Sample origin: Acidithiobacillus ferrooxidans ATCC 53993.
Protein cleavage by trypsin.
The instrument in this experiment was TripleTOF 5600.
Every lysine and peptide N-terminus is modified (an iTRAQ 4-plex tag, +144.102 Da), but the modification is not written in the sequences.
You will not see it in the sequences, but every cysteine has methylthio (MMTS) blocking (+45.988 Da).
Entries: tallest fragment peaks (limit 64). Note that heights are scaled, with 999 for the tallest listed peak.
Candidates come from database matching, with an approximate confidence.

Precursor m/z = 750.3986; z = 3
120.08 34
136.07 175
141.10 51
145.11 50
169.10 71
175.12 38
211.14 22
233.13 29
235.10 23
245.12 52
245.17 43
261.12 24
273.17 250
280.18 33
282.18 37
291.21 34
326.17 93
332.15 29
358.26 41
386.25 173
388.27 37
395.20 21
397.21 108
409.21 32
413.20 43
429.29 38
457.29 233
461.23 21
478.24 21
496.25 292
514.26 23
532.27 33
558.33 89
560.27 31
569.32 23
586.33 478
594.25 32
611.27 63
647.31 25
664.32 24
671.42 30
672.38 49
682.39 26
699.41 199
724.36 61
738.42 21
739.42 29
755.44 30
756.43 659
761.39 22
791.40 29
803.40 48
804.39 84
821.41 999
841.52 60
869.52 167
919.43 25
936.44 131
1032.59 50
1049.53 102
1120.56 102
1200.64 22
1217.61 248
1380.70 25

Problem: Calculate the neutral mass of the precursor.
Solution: Evaluating 3 × (m/z − 1.00728) gives 2248.174 Da.

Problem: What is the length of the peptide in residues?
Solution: Residue count: 19.

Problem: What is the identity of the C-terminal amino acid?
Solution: Arginine [R].

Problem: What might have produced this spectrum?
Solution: QIAELGIYPALDPLDSFSR
Conf.: 99%

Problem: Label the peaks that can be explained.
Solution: 175.12 is y1, 496.25 is y4, 611.27 is y5, 724.36 is y6, 821.41 is y7, 936.44 is y8, 1049.53 is y9, 1120.56 is y10, 1217.61 is y11, 273.17 is b1, 386.25 is b2, 457.29 is b3, 586.33 is b4, 699.41 is b5, 756.43 is b6, 869.52 is b7, 1032.59 is b8, 245.12 is y2-17, 478.24 is y4-18, 594.25 is y5-17, 803.40 is y7-18, 804.39 is y7-17, 682.39 is b5-17, 738.42 is b6-18, 245.17 is a1, 358.26 is a2, 429.29 is a3, 558.33 is a4, 671.42 is a5, 841.52 is a7, 141.10 is int PA-28, 169.10 is int PA, 233.13 is int YP-28, 235.10 is int SF, 261.12 is int YP, 282.18 is int PAL, 326.17 is int LDP, 397.21 is int PALD, 413.20 is int PLDS, 120.08 is imm F, 136.07 is imm Y, 145.11 is tag ion

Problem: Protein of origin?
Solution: ATP synthase subunit beta (atpD, A0A2W1K1F3), residues 331 to 349.